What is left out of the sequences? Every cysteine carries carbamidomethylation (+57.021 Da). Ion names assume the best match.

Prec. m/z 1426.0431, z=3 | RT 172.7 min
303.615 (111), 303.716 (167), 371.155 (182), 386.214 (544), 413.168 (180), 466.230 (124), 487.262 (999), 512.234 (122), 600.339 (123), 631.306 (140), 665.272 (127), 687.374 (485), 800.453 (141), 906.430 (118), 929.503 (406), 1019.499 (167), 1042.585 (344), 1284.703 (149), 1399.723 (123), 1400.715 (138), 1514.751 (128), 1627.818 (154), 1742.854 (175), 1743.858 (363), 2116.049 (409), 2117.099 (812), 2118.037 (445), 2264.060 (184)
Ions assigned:
386.214 → y3 +PNR
487.262 → y4 +T
600.339 → y5 +I
687.374 → y6 +S
800.453 → y7 +L
929.503 → y8 +E
1042.585 → y9 +I
1284.703 → y11 +EI
1399.723 → y12 +D
1514.751 → y13 +D
1627.818 → y14 +L
1742.854 → y15 +D
2116.049 → y18 +PYL
665.272 → b6
906.430 → b8 +QI
1019.499 → b9 +L
371.155 → internal PGES
512.234 → internal PEDAV
631.306 → internal PGESIF
1400.715 → y12 M+1
1743.858 → y15 M+1
Putative IDs:
1. EYSDGIQILPEDAVPGESIFPYLDLDDEIIELSITPNR, 90%
Modifications: none
Elemental formula: C192H295N43O67
Explained intensity: 73%
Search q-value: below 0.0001
Source protein: Phenylalanine--tRNA ligase beta subunit (pheT, Q8CWX2)
Location: 134-171
Organism: Streptococcus mutans
Observed mass: 4275.107 Da
Order taken from the database: E1-I6, Q7-I8, P10-F20, P21-L23, E28-I29, P36-R38

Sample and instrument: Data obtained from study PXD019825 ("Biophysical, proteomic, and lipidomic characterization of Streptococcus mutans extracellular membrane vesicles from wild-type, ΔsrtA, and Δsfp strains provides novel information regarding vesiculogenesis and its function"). The sample was prepared from Streptococcus mutans serotype C. Sample conditions: material: cytoplasmic membrane; medium: Terleckyj defined medium; genotype: srtA deletion. Protease: trypsin. Run on Q Exactive HF.